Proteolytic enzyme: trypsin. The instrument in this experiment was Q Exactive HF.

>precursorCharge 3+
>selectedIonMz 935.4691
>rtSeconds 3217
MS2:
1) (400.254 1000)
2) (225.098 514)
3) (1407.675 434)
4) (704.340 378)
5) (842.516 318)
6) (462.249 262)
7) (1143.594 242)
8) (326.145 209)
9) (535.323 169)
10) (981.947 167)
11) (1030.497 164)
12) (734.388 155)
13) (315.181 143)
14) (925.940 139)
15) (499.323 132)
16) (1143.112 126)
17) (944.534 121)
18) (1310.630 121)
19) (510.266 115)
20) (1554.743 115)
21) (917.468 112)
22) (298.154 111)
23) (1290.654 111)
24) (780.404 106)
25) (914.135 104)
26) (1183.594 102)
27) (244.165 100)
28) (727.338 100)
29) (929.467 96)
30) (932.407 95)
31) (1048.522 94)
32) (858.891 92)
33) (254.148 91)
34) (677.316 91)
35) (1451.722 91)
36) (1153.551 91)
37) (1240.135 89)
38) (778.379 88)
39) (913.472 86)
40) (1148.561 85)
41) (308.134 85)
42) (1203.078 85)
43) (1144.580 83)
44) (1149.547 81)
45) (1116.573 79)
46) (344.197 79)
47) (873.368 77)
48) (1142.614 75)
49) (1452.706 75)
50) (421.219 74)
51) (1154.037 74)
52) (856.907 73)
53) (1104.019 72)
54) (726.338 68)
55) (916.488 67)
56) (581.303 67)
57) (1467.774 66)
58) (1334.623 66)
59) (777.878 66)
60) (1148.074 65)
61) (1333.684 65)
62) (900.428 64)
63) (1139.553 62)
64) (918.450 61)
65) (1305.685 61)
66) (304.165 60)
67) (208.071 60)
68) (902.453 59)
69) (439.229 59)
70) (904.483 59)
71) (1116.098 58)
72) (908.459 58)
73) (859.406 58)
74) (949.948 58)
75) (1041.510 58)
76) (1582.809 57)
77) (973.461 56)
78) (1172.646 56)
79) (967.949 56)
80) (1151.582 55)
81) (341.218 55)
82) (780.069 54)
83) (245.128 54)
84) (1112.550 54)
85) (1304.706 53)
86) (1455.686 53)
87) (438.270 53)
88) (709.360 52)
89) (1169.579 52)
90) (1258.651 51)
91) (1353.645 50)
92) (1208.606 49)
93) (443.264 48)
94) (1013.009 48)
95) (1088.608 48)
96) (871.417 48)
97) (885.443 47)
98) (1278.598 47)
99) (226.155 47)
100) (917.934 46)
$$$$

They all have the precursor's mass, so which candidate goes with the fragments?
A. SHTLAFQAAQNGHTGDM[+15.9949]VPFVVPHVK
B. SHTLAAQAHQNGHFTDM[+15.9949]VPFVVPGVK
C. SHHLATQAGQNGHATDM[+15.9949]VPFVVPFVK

The peptide is SHTLAAQAHQNGHFTDM[+15.9949]VPFVVPGVK (B). Matched b and y ions stand at 9 for A, 28 for B and 2 for C.

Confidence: confident, 99%
Matched peaks:
400.254,y4+
499.323,y5+
842.516,y8+
1088.608,y10+
1304.706,y12+
1013.009,y18++
1048.522,y19++
1112.550,y20++
1148.074,y21++
1183.594,y22++
1240.135,y23++
1290.654,y24++
225.098,b2+
326.145,b3+
439.229,b4+
510.266,b5+
581.303,b6+
709.360,b7+
780.404,b8+
917.468,b9+
1353.645,b13+
677.316,b13++
858.891,b16++
932.407,b17++
981.947,b18++
1104.019,b20++
1153.551,b21++
1203.078,b22++
1139.553,y21-NH3++
1151.582,y22-CH4SO++
1258.651,y24-CH4SO++
308.134,b3-H2O+
421.219,b4-H2O+
900.428,b9-NH3+
298.154,a3+
914.135,prec-CH4SO+++
929.467,prec-H2O+++
245.128,internal-PF
254.148,internal-VPG
344.197,internal-VPF
443.264,internal-VPFV